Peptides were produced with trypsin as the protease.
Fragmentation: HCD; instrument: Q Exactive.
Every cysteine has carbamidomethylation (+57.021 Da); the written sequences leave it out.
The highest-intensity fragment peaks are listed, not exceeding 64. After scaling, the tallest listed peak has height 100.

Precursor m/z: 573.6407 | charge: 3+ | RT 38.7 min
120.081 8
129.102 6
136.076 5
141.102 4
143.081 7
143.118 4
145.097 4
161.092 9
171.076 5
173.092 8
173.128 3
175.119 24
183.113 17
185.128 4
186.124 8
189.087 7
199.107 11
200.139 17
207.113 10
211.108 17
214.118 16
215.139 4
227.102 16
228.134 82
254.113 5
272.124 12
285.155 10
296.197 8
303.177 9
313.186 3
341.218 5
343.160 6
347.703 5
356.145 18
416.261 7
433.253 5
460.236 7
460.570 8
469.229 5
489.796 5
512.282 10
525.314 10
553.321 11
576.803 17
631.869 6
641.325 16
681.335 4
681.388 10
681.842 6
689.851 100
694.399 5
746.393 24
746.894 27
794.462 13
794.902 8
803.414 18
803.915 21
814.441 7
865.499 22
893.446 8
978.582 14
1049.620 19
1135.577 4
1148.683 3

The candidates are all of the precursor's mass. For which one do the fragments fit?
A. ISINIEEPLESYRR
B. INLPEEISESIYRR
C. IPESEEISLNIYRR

INLPEEISESIYRR, choice B. Totals of matched b and y ions: 2 for A, 11 for B and 2 for C.

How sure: secure
Peaks accounted for: imm(Y) 136.076 | y1 175.119 | int. PE-CO 199.107 | a2 200.139 | b2-NH3 211.108 | int. PE 227.102 | b2 228.134 | b3 341.218 | y5 2+ 347.703 | int. PEE 356.145 | int. IYR 433.253 | y11 3+ 460.236 | y11 3+ isotope 460.570 | int. LPEE 469.229 | y8 2+ 512.282 | y9 2+ 576.803 | y10 2+ 641.325 | y11-NH3 2+ 681.335 | y11-NH3 2+ isotope 681.842 | y11 2+ 689.851 | y5 694.399 | y12 2+ 746.393 | y12 2+ isotope 746.894 | y13-NH3 2+ 794.902 | y13 2+ 803.414 | y13 2+ isotope 803.915 | y7-NH3 893.446 | y9-NH3 1135.577